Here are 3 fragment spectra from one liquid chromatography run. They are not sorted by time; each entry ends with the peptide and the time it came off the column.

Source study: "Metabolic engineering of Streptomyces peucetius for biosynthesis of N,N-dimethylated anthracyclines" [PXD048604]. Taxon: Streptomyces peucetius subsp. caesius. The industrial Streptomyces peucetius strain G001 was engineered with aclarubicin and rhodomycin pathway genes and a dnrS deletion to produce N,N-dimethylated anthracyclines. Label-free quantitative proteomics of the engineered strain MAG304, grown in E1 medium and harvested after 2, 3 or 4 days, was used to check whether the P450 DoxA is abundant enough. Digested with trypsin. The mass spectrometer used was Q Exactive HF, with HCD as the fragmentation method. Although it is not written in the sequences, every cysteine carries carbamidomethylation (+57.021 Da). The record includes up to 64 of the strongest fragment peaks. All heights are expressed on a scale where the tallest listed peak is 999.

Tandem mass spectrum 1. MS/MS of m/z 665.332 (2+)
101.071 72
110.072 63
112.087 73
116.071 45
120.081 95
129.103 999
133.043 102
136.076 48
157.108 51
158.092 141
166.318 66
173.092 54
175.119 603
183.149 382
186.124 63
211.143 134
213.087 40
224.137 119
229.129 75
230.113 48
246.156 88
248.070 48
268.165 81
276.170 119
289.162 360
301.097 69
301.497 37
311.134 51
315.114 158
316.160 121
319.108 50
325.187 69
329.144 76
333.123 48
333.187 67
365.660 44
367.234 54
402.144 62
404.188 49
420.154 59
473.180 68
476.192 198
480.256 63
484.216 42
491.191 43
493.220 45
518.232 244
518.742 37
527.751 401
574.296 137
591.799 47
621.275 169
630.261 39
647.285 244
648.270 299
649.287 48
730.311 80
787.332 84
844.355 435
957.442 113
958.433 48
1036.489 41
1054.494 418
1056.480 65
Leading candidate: FKPLGGPDGGN(deam)GGR
Est. probability: 0.99
Also possible: none in contention
Peak assignments: [(175.119, "y(1)+"), (844.355, "y(10)+"), (1054.494, "y(12)+"), (527.751, "y(12)++"), (289.162, "y(3)+"), (518.232, "y(6)+"), (158.092, "y(1)-NH3+"), (276.170, "b(2)+"), (957.442, "y(11)+"), (120.081, "F immonium"), (787.332, "y(9)+"), (268.165, "internal-PLG"), (730.311, "y(8)+"), (112.087, "R-NH3 immonium"), (325.187, "internal-PLGG"), (157.108, "y(1)-H2O+"), (404.188, "y(4)+"), (591.799, "y(13)++"), (365.660, "y(8)++"), (1036.489, "y(12)-H2O+"), (518.742, "y(12)-H2O++")]
Elution time: 26.7 minutes

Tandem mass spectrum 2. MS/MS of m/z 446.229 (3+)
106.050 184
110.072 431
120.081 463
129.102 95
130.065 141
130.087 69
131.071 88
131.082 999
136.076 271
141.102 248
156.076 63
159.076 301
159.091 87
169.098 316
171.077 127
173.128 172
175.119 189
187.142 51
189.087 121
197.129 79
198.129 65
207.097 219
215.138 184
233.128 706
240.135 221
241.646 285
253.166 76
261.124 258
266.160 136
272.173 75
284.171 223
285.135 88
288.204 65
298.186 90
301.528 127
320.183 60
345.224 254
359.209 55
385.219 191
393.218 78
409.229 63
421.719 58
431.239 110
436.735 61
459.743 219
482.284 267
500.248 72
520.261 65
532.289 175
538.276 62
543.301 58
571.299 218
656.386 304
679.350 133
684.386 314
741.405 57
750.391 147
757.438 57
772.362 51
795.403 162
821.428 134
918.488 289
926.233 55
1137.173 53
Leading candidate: SAPYPAAFTFHK
Est. probability: 0.99
Also possible: none in contention
Peak assignments: [(131.082, "a(2)+"), (120.081, "F immonium"), (110.072, "H immonium"), (159.076, "b(2)+"), (918.488, "y(8)+"), (136.076, "Y immonium"), (284.171, "y(2)+"), (240.135, "internal-PAA"), (459.743, "y(8)++"), (532.289, "y(4)+"), (750.391, "y(6)+"), (266.160, "y(2)-H2O+"), (821.428, "y(7)+"), (679.350, "y(5)+"), (431.239, "y(3)+"), (129.102, "y(1)-H2O+"), (500.248, "internal-PYPAA"), (130.087, "y(1)-NH3+")]
Elution time: 41.6 minutes

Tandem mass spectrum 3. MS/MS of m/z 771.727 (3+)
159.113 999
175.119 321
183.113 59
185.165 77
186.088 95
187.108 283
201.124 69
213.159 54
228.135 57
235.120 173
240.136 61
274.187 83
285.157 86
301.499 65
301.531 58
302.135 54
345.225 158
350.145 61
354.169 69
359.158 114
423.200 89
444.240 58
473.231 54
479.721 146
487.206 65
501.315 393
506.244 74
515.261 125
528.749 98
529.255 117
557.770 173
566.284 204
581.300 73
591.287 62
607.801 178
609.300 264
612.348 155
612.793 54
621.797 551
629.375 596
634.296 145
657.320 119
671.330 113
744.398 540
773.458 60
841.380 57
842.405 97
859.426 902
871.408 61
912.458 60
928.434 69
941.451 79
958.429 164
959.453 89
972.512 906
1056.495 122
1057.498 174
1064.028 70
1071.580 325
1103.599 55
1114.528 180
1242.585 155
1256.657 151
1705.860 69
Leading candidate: SVDGIHPHDVGQVLDDQGVAVR
Est. probability: 0.99
Also possible: none in contention
Peak assignments: [(159.113, "a(2)+"), (972.512, "y(9)+"), (859.426, "y(8)+"), (629.375, "y(6)+"), (621.797, "b(12)++"), (744.398, "y(7)+"), (501.315, "y(5)+"), (1071.580, "y(10)+"), (175.119, "y(1)+"), (187.108, "b(2)+"), (609.300, "b(6)+"), (1114.528, "b(11)+"), (1057.498, "b(10)+"), (557.770, "b(11)++"), (235.120, "internal-HP"), (958.429, "b(9)+"), (345.225, "y(3)+"), (612.348, "y(6)-NH3+"), (1242.585, "b(12)+"), (1256.657, "y(12)+"), (479.721, "b(9)++"), (634.296, "internal-PHDVGQ"), (529.255, "b(10)++"), (359.158, "b(4)+"), (671.330, "b(13)++"), (842.405, "y(8)-NH3+"), (186.088, "internal-GQ"), (423.200, "internal-DGIH"), (285.157, "internal-VGQ"), (274.187, "y(2)+"), (185.165, "internal-VL-CO"), (581.300, "a(6)+"), (1064.028, "y(20)++"), (487.206, "internal-HPHD"), (591.287, "b(6)-H2O+"), (350.145, "internal-PHD"), (912.458, "y(17)-H2O++"), (228.135, "internal-QV"), (213.159, "internal-VL"), (302.135, "b(3)+"), (612.793, "b(12)-H2O++")]
Elution time: 40.0 minutes